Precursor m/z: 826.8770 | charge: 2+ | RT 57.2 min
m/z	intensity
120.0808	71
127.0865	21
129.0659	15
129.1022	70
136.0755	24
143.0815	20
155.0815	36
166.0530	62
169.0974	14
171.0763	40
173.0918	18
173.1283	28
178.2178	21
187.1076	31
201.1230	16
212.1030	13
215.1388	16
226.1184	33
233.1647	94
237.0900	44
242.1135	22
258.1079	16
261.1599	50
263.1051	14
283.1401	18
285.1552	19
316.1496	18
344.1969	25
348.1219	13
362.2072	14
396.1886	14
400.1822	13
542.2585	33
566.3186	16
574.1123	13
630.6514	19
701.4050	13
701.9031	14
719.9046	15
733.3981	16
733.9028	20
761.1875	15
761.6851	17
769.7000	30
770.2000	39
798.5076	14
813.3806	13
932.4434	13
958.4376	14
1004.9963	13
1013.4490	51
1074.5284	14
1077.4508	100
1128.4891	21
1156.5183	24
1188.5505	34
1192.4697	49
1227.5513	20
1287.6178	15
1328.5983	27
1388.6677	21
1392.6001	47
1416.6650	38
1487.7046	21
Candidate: FITVDPERDDVEAM(+15.99)
Confidence: 99%
Modifications: oxidation on M14
Chemical formula: C70H109N17O27S
Precursor mass error: -0.3 ppm
Share of listed intensity explained: 48%
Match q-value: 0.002
Taxon: Homo sapiens
Assignments: {"120.0808": "imm. F", "166.0530": "y(1)", "173.0918": "y(2)-CH4SO", "233.1647": "a(2)", "237.0900": "y(2)", "261.1599": "b(2)", "316.1496": "int TVD", "344.1969": "b(3)-H2O", "348.1219": "y(3)-H2O", "362.2072": "b(3)", "1013.4490": "y(9)-CH4SO", "1077.4508": "y(9)", "1188.5505": "b(10)", "1192.4697": "y(10)", "1227.5513": "y(11)-CH4SO", "1287.6178": "b(11)", "1328.5983": "y(12)-CH4SO", "1388.6677": "a(12)", "1392.6001": "y(12)", "1416.6650": "b(12)", "1487.7046": "b(13)"}

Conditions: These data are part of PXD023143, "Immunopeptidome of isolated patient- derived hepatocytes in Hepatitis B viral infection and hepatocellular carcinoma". The sample was prepared from Homo sapiens. No protease digestion was performed before the peptides were measured. Fragment spectra were generated by HCD and measured on Orbitrap Fusion Lumos.